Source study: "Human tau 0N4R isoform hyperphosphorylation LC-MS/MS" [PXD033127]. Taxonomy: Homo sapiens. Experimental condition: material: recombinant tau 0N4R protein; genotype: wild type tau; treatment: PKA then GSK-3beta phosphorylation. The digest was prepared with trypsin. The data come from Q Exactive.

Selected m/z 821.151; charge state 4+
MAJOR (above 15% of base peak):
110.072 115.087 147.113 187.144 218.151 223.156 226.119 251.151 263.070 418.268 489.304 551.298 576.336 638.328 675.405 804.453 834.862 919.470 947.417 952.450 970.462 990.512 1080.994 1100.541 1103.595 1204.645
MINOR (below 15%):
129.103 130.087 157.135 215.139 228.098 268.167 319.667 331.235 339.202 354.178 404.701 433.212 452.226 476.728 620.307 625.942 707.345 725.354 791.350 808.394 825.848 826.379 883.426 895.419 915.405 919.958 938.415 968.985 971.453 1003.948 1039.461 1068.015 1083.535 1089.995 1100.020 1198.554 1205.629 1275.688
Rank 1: HLSNVSSTGSIDM(+15.99)VDSPQLATLADEVSASLAK, carrying a sodium ion in place of a proton (+21.982 Da) at an undetermined site
Match probability: 90%
Could also be: none found
Protein: Microtubule-associated protein tau (MAPT, P10636)
Protein positions: 724-755
Neutral mass: 3280.575 Da
Labelled peaks:
  147.113 y1
  218.151 y2
  331.235 y3
  418.268 y4
  489.304 y5
  576.336 y6
  675.405 y7
  804.453 y8
  919.470 y9
  990.512 y10
  1103.595 y11
  1204.645 y12
  1275.688 y13
  968.985 y19++
  1100.020 y21++
  251.151 b2
  452.226 b4
  551.298 b5
  638.328 b6
  319.667 b6++
  725.354 b7
  883.426 b9
  970.462 b10
  1083.535 b11
  1198.554 b12
  791.350 b15++
  834.862 b16++
  947.417 b18++
  1003.948 b19++
  1089.995 b21++
  129.103 y1-H2O
  130.087 y1-NH3
  620.307 b6-H2O
  707.345 b7-H2O
  354.178 b7-H2O++
  808.394 b8-H2O
  404.701 b8-H2O++
  433.212 b9-H2O++
  952.450 b10-H2O
  476.728 b10-H2O++
  825.848 b16-H2O++
  938.415 b18-H2O++
  1080.994 b21-H2O++
  223.156 a2
  187.144 int. TL-CO
  215.139 int. TL
  226.119 int. PQ
  263.070 int. DM(+15.99)
  339.202 int. PQL
  110.072 imm(H)